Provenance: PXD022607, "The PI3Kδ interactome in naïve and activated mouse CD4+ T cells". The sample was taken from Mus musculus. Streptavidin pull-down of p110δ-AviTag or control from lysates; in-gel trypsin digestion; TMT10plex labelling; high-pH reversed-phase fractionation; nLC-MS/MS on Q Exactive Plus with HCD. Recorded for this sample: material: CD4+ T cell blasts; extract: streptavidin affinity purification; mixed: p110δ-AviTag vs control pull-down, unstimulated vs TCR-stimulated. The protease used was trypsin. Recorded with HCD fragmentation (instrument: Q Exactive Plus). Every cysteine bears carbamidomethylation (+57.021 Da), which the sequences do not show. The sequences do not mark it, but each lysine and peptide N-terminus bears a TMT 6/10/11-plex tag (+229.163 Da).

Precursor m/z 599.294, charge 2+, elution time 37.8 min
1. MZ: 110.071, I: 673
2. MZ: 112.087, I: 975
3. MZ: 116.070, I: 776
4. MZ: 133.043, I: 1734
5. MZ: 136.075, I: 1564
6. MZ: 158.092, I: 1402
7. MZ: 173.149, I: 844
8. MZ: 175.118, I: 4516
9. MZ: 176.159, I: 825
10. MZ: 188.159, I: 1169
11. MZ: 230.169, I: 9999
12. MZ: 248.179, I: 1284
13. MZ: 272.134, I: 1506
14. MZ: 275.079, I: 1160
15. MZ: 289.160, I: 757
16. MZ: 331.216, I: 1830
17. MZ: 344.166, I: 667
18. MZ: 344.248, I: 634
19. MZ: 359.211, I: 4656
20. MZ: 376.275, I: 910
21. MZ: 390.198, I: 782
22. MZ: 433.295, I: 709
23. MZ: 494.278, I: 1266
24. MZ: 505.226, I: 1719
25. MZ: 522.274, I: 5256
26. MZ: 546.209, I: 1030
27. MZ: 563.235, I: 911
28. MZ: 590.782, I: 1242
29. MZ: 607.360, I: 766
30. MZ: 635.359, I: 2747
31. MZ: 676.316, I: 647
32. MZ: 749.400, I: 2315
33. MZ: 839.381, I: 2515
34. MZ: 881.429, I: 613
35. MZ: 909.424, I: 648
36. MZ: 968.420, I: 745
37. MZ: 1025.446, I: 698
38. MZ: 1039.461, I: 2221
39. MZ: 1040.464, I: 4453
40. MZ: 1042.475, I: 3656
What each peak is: y1 +R at 175.118, y2 +N at 289.160, y4 +NC at 563.235, y5 +I at 676.316, y6 +Y at 839.381, b1 +E at 359.211, b2 +Y at 522.274, b3 +I at 635.359, b4 +N at 749.400, b5 +C at 909.424, y1-NH3 at 158.092, y2-NH3 at 272.134, y4-NH3 at 546.209, a1 at 331.216, a2 at 494.278, a3 at 607.360, prec-NH3++ at 590.782, internal NC at 275.079, imm(R-NH3) at 112.087, imm(C(cam)) at 133.043, imm(Y) at 136.075, cleaved tag at 230.169
Peptide call: EYINCNR (high)
Modifications: only the fixed ones; Backbone bonds with an ion: 6 of 6; Protein's organism: Mus musculus; Observed mass: 1196.573 Da; Residues whose order the peaks leave open: none